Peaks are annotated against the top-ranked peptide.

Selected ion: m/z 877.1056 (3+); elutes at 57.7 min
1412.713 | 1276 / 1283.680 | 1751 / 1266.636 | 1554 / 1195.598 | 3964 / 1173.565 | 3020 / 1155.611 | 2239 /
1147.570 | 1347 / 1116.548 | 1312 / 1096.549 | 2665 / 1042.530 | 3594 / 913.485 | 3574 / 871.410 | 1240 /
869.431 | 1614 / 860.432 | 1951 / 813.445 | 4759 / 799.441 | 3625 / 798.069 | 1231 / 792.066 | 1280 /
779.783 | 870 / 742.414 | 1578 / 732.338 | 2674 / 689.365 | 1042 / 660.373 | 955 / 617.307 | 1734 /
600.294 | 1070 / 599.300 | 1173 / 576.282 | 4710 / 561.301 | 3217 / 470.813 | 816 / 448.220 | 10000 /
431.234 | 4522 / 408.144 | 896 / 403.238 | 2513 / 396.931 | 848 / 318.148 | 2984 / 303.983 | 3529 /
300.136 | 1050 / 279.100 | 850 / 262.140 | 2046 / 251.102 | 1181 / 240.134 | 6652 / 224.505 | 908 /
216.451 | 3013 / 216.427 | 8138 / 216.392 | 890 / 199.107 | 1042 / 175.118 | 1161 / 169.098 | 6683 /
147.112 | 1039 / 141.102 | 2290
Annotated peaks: 147.112 -> y1 +K, 576.282 -> y6, 689.365 -> y7 +L, 1116.548 -> y11, 1173.565 -> y12 +G, 1096.549 -> y23++, 1195.598 -> y25++ +PT, 1266.636 -> y27++ +AA, 169.098 -> b2 +PA, 240.134 -> b3 +A, 141.102 -> a2
Proposed peptide: PAAPTPTVNTAHAGAVGPSNELPGMSGK
Probability: 0.90
Mods: none | Chemical formula: C112H181N33O38S | Calculated mass: 2628.2966 Da | Intensity explained: 28% | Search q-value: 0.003 | Protein: Synaptopodin-2 (SYNPO2, A0AAA9SG98) | Location: 841-868 | Order not shown by the fragments: P4-T5, P6-V16, P18-E21, P23-G27

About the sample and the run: The sample comes from Bos taurus. Digest: trypsin. The spectra come from Q Exactive HF, and fragmentation was by HCD.